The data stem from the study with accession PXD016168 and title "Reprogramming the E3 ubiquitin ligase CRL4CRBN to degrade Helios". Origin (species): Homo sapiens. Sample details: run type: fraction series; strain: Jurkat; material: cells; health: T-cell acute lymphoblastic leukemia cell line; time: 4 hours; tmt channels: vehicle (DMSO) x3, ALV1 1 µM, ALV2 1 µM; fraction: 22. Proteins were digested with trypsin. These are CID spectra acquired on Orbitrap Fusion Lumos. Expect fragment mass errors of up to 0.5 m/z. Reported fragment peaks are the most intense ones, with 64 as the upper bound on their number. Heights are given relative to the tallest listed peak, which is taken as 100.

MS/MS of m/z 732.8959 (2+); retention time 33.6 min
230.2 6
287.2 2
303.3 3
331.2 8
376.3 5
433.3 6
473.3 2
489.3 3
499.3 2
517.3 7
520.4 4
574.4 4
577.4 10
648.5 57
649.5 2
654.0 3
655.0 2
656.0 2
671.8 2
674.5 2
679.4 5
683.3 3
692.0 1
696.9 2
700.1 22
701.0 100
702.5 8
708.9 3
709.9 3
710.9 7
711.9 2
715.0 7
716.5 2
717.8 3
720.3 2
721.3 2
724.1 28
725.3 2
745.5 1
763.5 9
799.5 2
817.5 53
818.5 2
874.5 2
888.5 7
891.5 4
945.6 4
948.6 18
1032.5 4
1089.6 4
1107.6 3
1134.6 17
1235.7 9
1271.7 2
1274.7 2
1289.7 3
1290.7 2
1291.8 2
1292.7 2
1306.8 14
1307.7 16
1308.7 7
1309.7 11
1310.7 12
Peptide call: [+229.1629]-TWGQDAGSGK[+229.1629]
Certainty: high
Not ruled out: none found
Mods: a TMT 6/10/11-plex tag on the N-terminus and a TMT 6/10/11-plex tag on K10; Formula: C58[13C]8H103N15[15N]2O20; Monoisotopic mass: 1463.7774 Da; Precursor error: -0.1 ppm; Matched intensity: 50%; Cleavages seen: 9 of 9; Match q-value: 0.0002; Precursor neutral mass: 1463.777 Da
What each peak is:
| m/z | ion |
|---|---|
| 376.3 | y1 |
| 433.3 | y2 |
| 520.4 | y3 |
| 577.4 | y4 |
| 648.5 | y5 |
| 763.5 | y6 |
| 891.5 | y7 |
| 948.6 | y8 |
| 1134.6 | y9 |
| 331.2 | b1 |
| 517.3 | b2 |
| 574.4 | b3 |
| 702.5 | b4 |
| 817.5 | b5 |
| 888.5 | b6 |
| 945.6 | b7 |
| 1032.5 | b8 |
| 1089.6 | b9 |
| 499.3 | b2-H2O |
| 799.5 | b5-H2O |
| 303.3 | a1 |
| 489.3 | a2 |
| 674.5 | a4 |
| 724.1 | p-H2O 2+ |
| 649.5 | y5 13C |
| 818.5 | b5 13C |